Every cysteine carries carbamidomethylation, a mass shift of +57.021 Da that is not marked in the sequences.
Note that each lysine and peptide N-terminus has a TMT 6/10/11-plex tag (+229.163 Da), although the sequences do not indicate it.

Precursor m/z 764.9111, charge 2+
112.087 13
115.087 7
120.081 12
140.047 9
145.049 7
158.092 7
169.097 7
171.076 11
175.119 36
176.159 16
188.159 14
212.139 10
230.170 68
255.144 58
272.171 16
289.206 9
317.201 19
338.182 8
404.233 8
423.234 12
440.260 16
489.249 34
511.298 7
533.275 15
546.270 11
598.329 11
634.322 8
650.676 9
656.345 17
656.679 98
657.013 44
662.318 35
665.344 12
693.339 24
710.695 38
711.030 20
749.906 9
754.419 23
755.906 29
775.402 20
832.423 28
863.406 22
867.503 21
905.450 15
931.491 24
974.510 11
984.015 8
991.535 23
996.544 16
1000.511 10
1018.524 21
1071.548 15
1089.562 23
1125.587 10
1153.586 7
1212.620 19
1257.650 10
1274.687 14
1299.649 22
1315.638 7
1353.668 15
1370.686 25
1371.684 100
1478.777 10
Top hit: SSEEIGVSAPAPR
Confidence: confident
PTMs: only the fixed ones
Calculated monoisotopic mass: 1527.8096 Da
Mass error: -1.3 ppm
Matched intensity: 46%
Bond coverage: 11 of 12
From protein: Large ribosomal subunit protein uL18m (NEMVEDRAFT_v1g219079, A7SXK2)
Residues: 53-65
Protein's organism: Nematostella vectensis
Precursor neutral mass: 1527.808 Da
Order taken from the database: P10-A11
Annotated peaks:
230.170 → cleaved tag
255.144 → y2-17
175.119 → y1
662.318 → b4
755.906 → precursor-18^2
832.423 → b6
931.491 → b7
754.419 → y8
1089.562 → b9
867.503 → y9
1018.524 → b8
775.402 → b5
317.201 → b1
1212.620 → y12
272.171 → y2
440.260 → y4
996.544 → y10
1071.548 → b9-18
533.275 → b3
112.087 → immonium R-17
423.234 → y4-17
598.329 → y6
1257.650 → b11
1125.587 → y11
1000.511 → b8-18
289.206 → a1
404.233 → b2
634.322 → a4
158.092 → y1-17
511.298 → y5

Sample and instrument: Derived from Nematostella vectensis. Conditions of this sample: material: decellularized mesoglea (extracellular matrix). The protease used was trypsin. Instrument for these spectra: Q Exactive.